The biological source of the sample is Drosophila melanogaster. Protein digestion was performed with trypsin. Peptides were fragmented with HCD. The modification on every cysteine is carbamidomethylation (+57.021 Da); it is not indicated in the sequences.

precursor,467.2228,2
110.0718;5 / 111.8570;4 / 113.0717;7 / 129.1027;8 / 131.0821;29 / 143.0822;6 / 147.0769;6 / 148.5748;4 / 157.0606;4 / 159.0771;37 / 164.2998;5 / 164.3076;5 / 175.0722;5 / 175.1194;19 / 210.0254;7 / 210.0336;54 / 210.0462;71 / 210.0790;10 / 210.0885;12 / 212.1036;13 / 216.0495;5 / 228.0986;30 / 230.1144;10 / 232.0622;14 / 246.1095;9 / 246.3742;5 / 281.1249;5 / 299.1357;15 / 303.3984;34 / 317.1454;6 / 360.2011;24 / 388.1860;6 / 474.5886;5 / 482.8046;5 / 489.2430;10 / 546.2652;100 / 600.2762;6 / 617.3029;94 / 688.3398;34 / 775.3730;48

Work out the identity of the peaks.
175.1194 [y1] | 360.2011 [y3] | 489.2430 [y4] | 546.2652 [y5] | 617.3029 [y6] | 688.3398 [y7] | 775.3730 [y8] | 159.0771 [b2] | 246.1095 [b3] | 317.1454 [b4] | 388.1860 [b5] | 600.2762 [y6-NH3] | 228.0986 [b3-H2O] | 299.1357 [b4-H2O] | 131.0821 [a2] | 143.0822 [internal AA] | 147.0769 [internal SS-CO] | 157.0606 [internal SS-H2O] | 175.0722 [internal SS] | 212.1036 [internal SAA-H2O] | 230.1144 [internal SAA]

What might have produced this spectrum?
ASSAAGEGQR (secure, 99%)

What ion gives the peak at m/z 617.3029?
The peak at m/z 617.3029 comes from y6, that is, the last 6 residues (AGEGQR), charge 1+.

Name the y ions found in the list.
y1, y3, y4, y5, y6, y7 and y8.